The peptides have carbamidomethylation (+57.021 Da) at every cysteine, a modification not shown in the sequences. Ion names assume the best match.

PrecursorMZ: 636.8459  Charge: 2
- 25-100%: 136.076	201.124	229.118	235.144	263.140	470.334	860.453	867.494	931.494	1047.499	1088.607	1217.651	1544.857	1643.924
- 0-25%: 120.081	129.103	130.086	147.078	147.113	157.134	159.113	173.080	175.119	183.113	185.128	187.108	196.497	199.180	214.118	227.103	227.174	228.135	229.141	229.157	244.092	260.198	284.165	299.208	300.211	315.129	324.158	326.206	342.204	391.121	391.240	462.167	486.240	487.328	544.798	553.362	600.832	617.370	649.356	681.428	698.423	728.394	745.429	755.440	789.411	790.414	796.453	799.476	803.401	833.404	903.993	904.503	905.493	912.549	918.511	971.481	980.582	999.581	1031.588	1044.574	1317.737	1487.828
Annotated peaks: 129.10 y1-H2O | 130.09 y1-NH3 | 147.11 y1 | 201.12 a2 | 229.12 b2 | 260.20 y2 | 315.13 internal-ADQ | 342.20 b3 | 462.17 internal-ADQM(ox) | 470.33 y4 | 486.24 internal-QM(ox)PL | 617.37 y5 | 681.43 y6-CH4SO | 745.43 y6 | 796.45 y7-CH4SO | 860.45 y7 | 867.49 y8-CH4SO | 931.49 y8 | 980.58 y9-CH4SO | 1044.57 y9
Match: DLIADQM(ox)PLLK
Est. probability: 99%
Could also be: none
Modifications: oxidation on M7; Calculated mass: 1271.6795 Da; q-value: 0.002; Protein: Dedicator of cytokinesis protein 1 isoform X1 (LOC113495489, A0A7E5VP45); Position in protein: 1646-1656; Protein's organism: Trichoplusia ni

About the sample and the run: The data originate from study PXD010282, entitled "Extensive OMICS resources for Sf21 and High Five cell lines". Species listed for the study: Spodoptera frugiperda and Trichoplusia ni. The sample: strain: High Five; material: cells; extract: tryptic peptides, high pH reversed-phase prefractionated; method: MaxQuant Andromeda peak list, HCD FTMS. Enzymatic digestion was performed using trypsin. Fragments with a clear isotope pattern were recalculated as singly charged ions.